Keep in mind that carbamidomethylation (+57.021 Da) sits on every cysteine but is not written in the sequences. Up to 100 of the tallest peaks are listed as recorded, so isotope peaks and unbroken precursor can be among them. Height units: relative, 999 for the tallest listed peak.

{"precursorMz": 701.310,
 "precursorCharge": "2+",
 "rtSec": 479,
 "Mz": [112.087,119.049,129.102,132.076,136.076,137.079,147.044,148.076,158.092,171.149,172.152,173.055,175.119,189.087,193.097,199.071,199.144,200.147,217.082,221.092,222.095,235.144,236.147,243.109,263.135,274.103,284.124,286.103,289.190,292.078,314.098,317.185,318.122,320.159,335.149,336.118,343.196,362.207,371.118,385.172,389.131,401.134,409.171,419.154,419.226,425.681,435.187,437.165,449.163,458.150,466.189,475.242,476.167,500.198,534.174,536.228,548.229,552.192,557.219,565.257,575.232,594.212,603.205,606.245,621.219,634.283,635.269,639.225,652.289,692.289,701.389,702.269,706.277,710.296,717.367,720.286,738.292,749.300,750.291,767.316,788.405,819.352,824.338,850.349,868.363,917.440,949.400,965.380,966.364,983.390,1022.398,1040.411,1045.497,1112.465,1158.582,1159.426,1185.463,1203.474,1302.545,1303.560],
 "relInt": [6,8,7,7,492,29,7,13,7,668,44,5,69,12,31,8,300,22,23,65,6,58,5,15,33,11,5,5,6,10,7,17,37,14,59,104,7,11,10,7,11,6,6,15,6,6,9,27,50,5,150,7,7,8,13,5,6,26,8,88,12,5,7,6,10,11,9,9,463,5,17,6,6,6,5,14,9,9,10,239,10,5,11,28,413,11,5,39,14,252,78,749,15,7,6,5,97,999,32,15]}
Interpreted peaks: y1 = 175.119 | y2 = 335.149 | y3 = 466.189 | y4 = 565.257 | y5 = 652.289 | y6 = 767.316 | y7 = 868.363 | y8 = 983.390 | y9 = 1040.411 | y10 = 1203.474 | y11 = 1302.545 | b2 = 199.144 | b3 = 362.207 | b4 = 419.226 | y1-NH3 = 158.092 | y2-NH3 = 318.122 | y3-NH3 = 449.163 | y4-NH3 = 548.229 | y5-H2O = 634.283 | y5-NH3 = 635.269 | y6-H2O = 749.300 | y6-NH3 = 750.291 | y7-H2O = 850.349 | y7-H2O++ = 425.681 | y8-H2O = 965.380 | y8-NH3 = 966.364 | y9-H2O = 1022.398 | y10-H2O = 1185.463 | b8-H2O = 819.352 | a2 = 171.149 | internal GD = 173.055 | internal DT-CO = 189.087 | internal YG-CO = 193.097 | internal DT-H2O = 199.071 | internal DT = 217.082 | internal YG = 221.092 | internal GDT = 274.103 | internal MC = 292.078 | internal VYG = 320.159 | internal YGD = 336.118 | internal GDTD = 389.131 | internal VYGD = 435.187 | internal YGDT = 437.165 | imm. R-NH3 = 112.087 | imm. Y = 136.076 | imm. Y M+1 = 137.079 | a2 M+1 = 172.152 | b2 M+1 = 200.147 | internal YG M+1 = 222.095
Rank 1: VVYGDTDSVMCR
Confidence in the match: 99%
Other candidates: none in contention
Mods: only the fixed ones
Elemental formula: C57H92N16O21S2
Theoretical neutral mass: 1400.6064 Da
Bonds covered: 11 of 11
Precursor neutral mass: 1400.605 Da
Residues whose order the peaks leave open: none

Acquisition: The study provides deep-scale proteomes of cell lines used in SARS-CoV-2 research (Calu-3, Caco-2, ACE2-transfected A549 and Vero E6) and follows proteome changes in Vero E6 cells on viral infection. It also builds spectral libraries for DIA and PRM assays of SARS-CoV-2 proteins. Cleaved with trypsin. What were the spectra measured on? Orbitrap Fusion Lumos.